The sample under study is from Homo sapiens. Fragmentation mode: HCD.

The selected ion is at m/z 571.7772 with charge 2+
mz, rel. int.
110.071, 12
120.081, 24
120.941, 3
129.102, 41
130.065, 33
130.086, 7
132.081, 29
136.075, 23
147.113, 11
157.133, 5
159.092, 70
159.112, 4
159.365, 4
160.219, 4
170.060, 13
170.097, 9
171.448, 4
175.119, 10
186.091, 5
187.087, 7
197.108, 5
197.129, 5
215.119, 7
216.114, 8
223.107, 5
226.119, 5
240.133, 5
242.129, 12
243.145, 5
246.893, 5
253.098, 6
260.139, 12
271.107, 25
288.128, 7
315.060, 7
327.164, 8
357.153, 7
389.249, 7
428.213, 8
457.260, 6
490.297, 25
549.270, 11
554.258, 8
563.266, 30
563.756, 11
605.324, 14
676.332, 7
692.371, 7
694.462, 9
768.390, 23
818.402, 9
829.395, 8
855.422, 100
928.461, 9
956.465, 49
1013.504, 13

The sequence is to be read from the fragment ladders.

Precursor m/z 571.7772, charge 2+, neutral mass 1141.540 Da.

Reading the y ions from the C-terminus, with water plus a proton (19.018) as the start:
y1 147.113: +128.095 = K
y3 389.249: +242.136 = possibly E + L/I, or K + N
y4 490.297: +101.048 = T
y5 605.324: +115.027 = D
y6 768.390: +163.066 = Y
y7 855.422: +87.032 = S
y8 956.465: +101.043 = T
Subtracting the last y ion from MH+: 186.08 = W

Together the steps give WTSYDT{242.136}K, with each open stretch written as its mass.

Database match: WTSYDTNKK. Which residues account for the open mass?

Gap 242.136 -> NK (242.138)
Its calculated mass is 1141.540 Da, and the precursor gives 1141.540.

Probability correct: 0.99
Peak identities: 855.422 [y7]; 159.092 [imm(W)]; 956.465 [y8]; 129.102 [y1-H2O]; 563.266 [precursor-NH3^2]; 490.297 [y4]; 768.390 [y6]; 136.075 [imm(Y)]; 605.324 [y5]; 260.139 [a2]; 147.113 [y1]; 428.213 [y7^2]; 389.249 [y3]; 357.153 [b3-H2O]; 130.086 [y1-NH3]; 243.145 [internal-NK]